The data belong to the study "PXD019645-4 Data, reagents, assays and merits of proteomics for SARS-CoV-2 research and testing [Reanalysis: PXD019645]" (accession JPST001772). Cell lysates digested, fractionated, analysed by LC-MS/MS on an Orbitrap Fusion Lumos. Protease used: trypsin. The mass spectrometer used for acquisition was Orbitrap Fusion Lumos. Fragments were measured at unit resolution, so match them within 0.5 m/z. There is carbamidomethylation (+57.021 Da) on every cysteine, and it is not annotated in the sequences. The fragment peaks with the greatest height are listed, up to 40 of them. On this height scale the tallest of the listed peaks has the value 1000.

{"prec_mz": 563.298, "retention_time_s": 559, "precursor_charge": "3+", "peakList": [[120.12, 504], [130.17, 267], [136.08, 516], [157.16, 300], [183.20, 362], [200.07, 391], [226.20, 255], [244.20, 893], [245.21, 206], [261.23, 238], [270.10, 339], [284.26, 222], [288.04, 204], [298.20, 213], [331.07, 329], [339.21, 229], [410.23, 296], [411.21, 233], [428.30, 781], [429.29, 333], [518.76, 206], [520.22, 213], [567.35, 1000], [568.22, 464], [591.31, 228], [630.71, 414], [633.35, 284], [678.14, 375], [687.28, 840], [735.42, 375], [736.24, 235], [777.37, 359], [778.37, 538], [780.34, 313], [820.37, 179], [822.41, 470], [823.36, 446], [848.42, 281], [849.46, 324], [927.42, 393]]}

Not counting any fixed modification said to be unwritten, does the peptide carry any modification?
None.

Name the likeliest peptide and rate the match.
1. EWIRPLASGSYPSPK	99%

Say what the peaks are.
130.17,y1-NH3
136.08,immonium Y
226.20,y2-H2O
244.20,y2
298.20,b2-H2O
410.23,y4-H2O
428.30,y4
567.35,b4-H2O
568.22,b4-H2O iso1
591.31,y5
630.71,y12++ or b11++
687.28,y13++
735.42,y7
736.24,y7 iso1
780.34,y14++
822.41,y8
848.42,b7-H2O

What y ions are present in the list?
y2, y4, y5, y7, y8, y13 and y14.

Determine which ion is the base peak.
The signal at m/z 567.35 corresponds to b4-H2O, namely the first 4 residues (EWIR), charge 1+ after loss of water.

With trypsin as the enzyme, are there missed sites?
Missed cleavages: none.

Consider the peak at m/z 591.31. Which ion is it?
That's y5 at m/z 591.31, in other words the last 5 residues (YPSPK), charge 1+.